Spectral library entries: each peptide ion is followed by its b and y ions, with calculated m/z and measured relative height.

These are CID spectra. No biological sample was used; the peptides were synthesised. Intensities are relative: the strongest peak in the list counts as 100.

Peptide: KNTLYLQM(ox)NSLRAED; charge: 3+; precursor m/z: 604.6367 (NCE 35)
243.145 <3> b2
263.087 <3> y2
310.674 <1> b5++
334.124 <5> y3
344.193 <2> b3
367.216 <5> b6++
402.696 <3> y7++
431.245 <6> b7++
457.277 <11> b4
476.214 <16> y8++
490.226 <16> y4
504.763 <22> b8++
540.243 <24> y9++
561.784 <19> b9++
596.785 <24> y10++
620.340 <24> b5
661.842 <9> b11++
678.317 <16> y11++
690.342 <13> y6
733.424 <17> b6
734.859 <12> y12++
739.893 <34> b12++
775.411 <42> b13++
785.383 <3> y13++
804.385 <15> y7
839.933 <100> b14++
842.404 <3> y14++
861.483 <11> b7
951.420 <8> y8
1008.518 <2> b8
1079.479 <1> y9

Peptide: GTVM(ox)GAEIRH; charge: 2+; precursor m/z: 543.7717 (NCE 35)
156.077 <7> y1
258.145 <7> b3
312.178 <41> y2
313.174 <10> y5++
405.180 <14> b4
415.203 <52> y7++
425.262 <41> y3
462.202 <14> b5
464.737 <97> y8++
466.237 <17> b9++
515.261 <24> y9++
533.239 <10> b6
554.305 <41> y4
625.342 <21> y5
662.281 <7> b7
682.363 <100> y6
775.365 <7> b8
829.398 <41> y7
928.467 <7> y8
931.467 <69> b9

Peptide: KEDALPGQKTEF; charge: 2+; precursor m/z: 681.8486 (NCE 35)
258.145 <7> b2
355.179 <4> y6++
356.187 <1> b7++
373.172 <8> b3
396.177 <2> y3
444.209 <2> b4
524.271 <7> y4
534.788 <8> b10++
557.293 <54> b5
599.309 <36> b11++
617.801 <2> y11++
652.330 <2> y5
654.346 <5> b6
709.352 <3> y6
711.367 <1> b7
806.404 <100> y7
839.426 <8> b8
919.488 <7> y8
967.521 <13> b9
990.525 <7> y9
1068.568 <2> b10
1105.552 <5> y10
1234.595 <7> y11

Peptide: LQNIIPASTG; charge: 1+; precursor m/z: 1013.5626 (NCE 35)
356.193 <2> b3
432.209 <100> y5
469.277 <14> b4
545.293 <19> y6
582.361 <72> b5
658.377 <4> y7
679.414 <5> b6
750.451 <20> b7
772.420 <5> y8
837.483 <39> b8
900.479 <1> y9
938.531 <88> b9

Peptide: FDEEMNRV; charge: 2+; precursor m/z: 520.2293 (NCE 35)
260.139 <2> y4++
263.103 <69> b2
274.187 <13> y2
388.230 <56> y3
389.182 <13> y6++
392.145 <24> b3
446.695 <2> y7++
461.690 <66> b7++
648.313 <57> y5
652.228 <13> b5
766.271 <3> b6
777.356 <100> y6
892.383 <17> y7
922.372 <6> b7

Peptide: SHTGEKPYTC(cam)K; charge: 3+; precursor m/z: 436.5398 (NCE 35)
147.113 <1> y1
225.098 <49> b2
286.131 <4> y4++
307.143 <2> y2
320.656 <2> b6++
326.146 <13> b3
334.657 <89> y5++
369.182 <1> b7++
383.167 <2> b4
398.705 <8> y6++
408.191 <16> y3
463.226 <2> y7++
491.737 <91> y8++
501.238 <2> b9++
512.210 <30> b5
542.261 <100> y9++
571.254 <10> y4
581.253 <6> b10++
640.305 <9> b6
668.307 <40> y5
796.402 <2> y6

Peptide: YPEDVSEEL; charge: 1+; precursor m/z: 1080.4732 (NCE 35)
390.166 <4> b3
477.219 <2> y4
505.193 <22> b4
576.288 <33> y5
604.261 <50> b5
691.293 <14> b6
820.357 <52> y7
917.410 <15> y8
949.379 <100> b8